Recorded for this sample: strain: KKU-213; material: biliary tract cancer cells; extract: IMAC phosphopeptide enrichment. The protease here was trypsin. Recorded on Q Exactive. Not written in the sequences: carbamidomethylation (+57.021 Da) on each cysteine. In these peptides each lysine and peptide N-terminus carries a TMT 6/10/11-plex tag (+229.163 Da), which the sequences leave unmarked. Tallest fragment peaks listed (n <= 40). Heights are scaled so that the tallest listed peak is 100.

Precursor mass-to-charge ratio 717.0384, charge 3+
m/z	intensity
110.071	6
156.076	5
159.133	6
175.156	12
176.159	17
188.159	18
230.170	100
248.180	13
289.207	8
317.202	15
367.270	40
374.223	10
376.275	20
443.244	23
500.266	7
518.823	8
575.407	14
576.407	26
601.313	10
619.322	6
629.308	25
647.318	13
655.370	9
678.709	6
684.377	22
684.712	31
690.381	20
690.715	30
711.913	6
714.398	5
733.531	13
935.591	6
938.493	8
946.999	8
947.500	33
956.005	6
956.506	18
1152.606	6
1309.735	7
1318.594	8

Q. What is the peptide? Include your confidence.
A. SGS[Phospho]GEIGSETSDKK (0.99)

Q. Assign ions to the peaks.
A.
230.17  intact tag
367.27  y2++
684.71  precursor-H3PO4+++ 13C
629.31  b5-H3PO4+
443.24  b3-H3PO4+
684.38  precursor-H3PO4+++
376.28  y1+
317.20  b1+
733.53  y2+
374.22  b2+
655.37  y8++
289.21  a1+
1318.59  b12-H3PO4+
518.82  y5++
500.27  b4-H3PO4+
1309.74  y8+
711.91  y9++
935.59  y4+

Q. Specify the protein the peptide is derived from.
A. Bridge-like lipid transfer protein family member 3B (BLTP3B, A0JNW5), residues 987 to 1000.